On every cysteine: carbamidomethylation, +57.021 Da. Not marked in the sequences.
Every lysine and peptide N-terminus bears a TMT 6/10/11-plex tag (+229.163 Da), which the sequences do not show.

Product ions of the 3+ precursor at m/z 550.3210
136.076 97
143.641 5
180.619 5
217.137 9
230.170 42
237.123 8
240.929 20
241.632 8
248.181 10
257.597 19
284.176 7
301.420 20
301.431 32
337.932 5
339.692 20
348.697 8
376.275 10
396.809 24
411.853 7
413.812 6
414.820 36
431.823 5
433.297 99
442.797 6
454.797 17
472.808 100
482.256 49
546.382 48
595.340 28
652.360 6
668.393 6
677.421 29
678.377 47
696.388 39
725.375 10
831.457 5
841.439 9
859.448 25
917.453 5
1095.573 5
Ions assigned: 376.275 (y1) | 433.297 (y2) | 546.382 (y3) | 677.421 (y4) | 482.256 (b2) | 241.632 (b2++) | 595.340 (b3) | 696.388 (b4) | 348.697 (b4++) | 859.448 (b5) | 678.377 (b4-H2O) | 339.692 (b4-H2O++) | 841.439 (b5-H2O) | 668.393 (a4) | 831.457 (a5) | 136.076 (imm(Y)) | 230.170 (intact tag)
Assignment: HDLTYIMLGK, probability 99%
PTMs: only the fixed ones; Explained intensity: 61%; Backbone bonds with an ion: 8 of 9; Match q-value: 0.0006; Organism: Mus musculus; Precursor neutral mass: 1647.941 Da; Residues whose order the peaks leave open: H1-D2

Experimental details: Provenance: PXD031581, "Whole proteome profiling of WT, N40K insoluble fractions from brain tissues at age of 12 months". The sample analysed here came from Mus musculus. Recorded for this sample: run type: fraction series; material: hippocampus; time: 12 months of age; extract: RIPA-insoluble fraction (8 M urea, 2% SDS); tmt mix: wild type and N40K transgenic; fraction: 28. Proteins were cut into peptides with trypsin. Recorded with HCD fragmentation (instrument: Q Exactive HF).